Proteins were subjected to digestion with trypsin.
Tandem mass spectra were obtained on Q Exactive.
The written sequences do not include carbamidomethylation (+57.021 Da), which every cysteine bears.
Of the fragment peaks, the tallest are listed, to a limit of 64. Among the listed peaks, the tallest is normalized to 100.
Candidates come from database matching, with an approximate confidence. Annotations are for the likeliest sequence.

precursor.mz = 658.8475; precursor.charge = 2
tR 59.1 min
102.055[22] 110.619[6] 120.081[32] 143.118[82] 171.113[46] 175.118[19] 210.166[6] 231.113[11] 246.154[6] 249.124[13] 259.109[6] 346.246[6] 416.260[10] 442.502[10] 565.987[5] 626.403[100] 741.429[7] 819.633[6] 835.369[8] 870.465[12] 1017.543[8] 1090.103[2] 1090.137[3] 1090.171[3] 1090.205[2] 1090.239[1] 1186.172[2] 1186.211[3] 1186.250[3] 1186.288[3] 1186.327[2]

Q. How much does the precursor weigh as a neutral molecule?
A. Computed: 1315.680 Da. Method: (m/z − 1.00728) × 2.

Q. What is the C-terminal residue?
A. Arginine [R].

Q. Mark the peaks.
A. 102.055 [E immonium]; 120.081 [F immonium]; 143.118 [a2]; 171.113 [b2]; 175.118 [y1]; 246.154 [y2]; 416.260 [y4]; 626.403 [y6]; 741.429 [y7]; 870.465 [y8]; 1017.543 [y9]

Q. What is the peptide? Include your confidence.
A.
* GLEFEDPIAVAR - 0.99